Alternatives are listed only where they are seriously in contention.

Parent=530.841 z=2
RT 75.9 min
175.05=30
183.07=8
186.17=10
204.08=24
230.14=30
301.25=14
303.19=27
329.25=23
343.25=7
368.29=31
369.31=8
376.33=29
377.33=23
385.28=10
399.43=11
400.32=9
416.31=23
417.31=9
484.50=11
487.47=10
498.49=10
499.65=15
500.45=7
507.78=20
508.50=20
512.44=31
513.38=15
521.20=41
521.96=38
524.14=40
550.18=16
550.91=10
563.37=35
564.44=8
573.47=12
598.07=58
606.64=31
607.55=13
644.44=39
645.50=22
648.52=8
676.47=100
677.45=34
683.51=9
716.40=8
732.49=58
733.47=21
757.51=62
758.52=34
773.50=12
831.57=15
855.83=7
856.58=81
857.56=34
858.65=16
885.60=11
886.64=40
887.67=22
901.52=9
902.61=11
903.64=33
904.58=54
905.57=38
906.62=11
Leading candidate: (+229.16)-VSFIPIR
Posterior probability: 0.99
Modifications: a TMT 6/10/11-plex tag on the N-terminus; Formula: C48[13C]4H86N11[15N]O11; Theoretical neutral mass: 1059.6644 Da; Backbone bonds with an ion: 6 of 6; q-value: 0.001; Precursor neutral mass: 1059.667 Da; Stretches of unproven order: none
Assignments: 175.05 = y1 | 301.25 = a1 | 329.25 = b1 | 385.28 = y3 | 416.31 = b2 | 417.31 = b2+i | 498.49 = y4 | 563.37 = b3 | 564.44 = b3+i | 645.50 = y5 | 676.47 = b4 | 677.45 = b4+i | 732.49 = y6 | 733.47 = y6+i | 773.50 = b5 | 886.64 = b6 | 887.67 = b6+i

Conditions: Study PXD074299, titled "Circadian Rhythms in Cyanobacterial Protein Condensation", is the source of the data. Sample organism: Synechococcus elongatus PCC 7942 = FACHB-805. Experimental condition: strain: PCC 7942; time: dusk; extract: soluble supernatant fraction. The sample was digested using trypsin. Spectra were recorded on Orbitrap Fusion Lumos using CID fragmentation. Fragment tolerance: 0.5 m/z.